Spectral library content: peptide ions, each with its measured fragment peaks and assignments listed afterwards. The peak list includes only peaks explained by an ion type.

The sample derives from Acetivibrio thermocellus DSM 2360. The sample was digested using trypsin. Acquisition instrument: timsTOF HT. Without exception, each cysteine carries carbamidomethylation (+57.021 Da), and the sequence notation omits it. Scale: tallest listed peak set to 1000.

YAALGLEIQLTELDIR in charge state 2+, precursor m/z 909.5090
207.11(95) [a2]
235.11(258) [b2]
256.16(54) [int. AAL]
288.20(346) [y2]
300.15(50) [int. GLE]
306.14(1000) [b3]
313.19(116) [int. AALG]
355.23(66) [int. IQL]
391.23(234) [a4]
403.23(261) [y3]
413.24(136) [int. LGLE]
419.23(210) [b4]
448.26(321) [a5]
456.28(81) [int. IQLT]
476.25(561) [b5]
484.28(237) [int. LEIQ]
516.31(306) [y4]
550.82(34) [y9²⁺]
561.34(338) [a6]
589.33(433) [b6]
615.34(35) [y10²⁺]
645.35(438) [y5]
690.38(183) [a7]
700.37(69) [b7-H2O]
718.38(620) [b7]
746.40(619) [y6]
756.93(226) [y13²⁺]
783.95(49) [y14-NH3²⁺]
792.45(214) [y14²⁺]
803.47(91) [a8]
813.45(65) [b8-H2O]
831.46(270) [b8]
859.48(542) [y7]
900.50(56) [parent-H2O²⁺]
901.00(101) [parent-H2O²⁺ iso1]
959.52(193) [b9]
969.53(59) [y8-H2O]
970.53(62) [y8-NH3]
987.54(729) [y8]
1072.60(78) [b10]
1100.63(571) [y9]
1212.65(38) [y10-NH3]
1229.67(384) [y10]
1342.75(176) [y11]
1382.76(33) [y12-NH3]
1399.77(232) [y12]
Confidence in the match: 99%